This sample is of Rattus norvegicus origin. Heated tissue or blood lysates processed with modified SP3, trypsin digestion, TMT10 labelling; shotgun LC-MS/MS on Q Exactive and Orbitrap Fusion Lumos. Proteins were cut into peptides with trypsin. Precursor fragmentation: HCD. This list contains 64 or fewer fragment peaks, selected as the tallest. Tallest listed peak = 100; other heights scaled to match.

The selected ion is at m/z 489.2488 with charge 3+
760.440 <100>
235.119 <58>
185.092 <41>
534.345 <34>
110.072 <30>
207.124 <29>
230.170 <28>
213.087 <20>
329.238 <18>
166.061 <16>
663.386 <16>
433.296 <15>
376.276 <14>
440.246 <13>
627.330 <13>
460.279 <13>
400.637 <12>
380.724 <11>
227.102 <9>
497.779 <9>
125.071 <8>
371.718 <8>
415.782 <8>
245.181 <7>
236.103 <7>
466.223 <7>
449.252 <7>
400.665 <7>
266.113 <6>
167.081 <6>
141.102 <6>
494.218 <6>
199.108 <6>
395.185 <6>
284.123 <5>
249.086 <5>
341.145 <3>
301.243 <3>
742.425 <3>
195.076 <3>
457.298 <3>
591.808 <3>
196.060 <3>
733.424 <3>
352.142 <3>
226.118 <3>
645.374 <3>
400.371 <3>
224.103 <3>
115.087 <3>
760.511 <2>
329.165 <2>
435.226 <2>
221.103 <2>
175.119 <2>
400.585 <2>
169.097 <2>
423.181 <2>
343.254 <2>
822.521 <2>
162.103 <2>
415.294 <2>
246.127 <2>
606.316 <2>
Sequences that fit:
  DPAGMPHPETGK[TMT6plex] (confident)
Bonds covered: 10 of 11 | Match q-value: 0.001 | Measured neutral mass: 1464.725 Da
Annotation: 376.276 [y1], 433.296 [y2], 534.345 [y3], 663.386 [y4], 760.440 [y5], 380.724 [y5^2], 449.252 [y6^2], 497.779 [y7^2], 591.808 [y9^2], 627.330 [y10^2], 213.087 [b2], 284.123 [b3], 341.145 [b4], 645.374 [y4-H2O], 742.425 [y5-H2O], 371.718 [y5-H2O^2], 440.246 [y6-H2O^2], 195.076 [b2-H2O], 266.113 [b3-H2O], 185.092 [a2], 141.102 [internal-PA-CO], 169.097 [internal-PA], 199.108 [internal-PE-CO], 207.124 [internal-PH-CO], 226.118 [internal-PAG], 227.102 [internal-PE], 235.119 [internal-PH], 423.181 [internal-GMPH], 110.072 [immonium H], 230.170 [tag ion]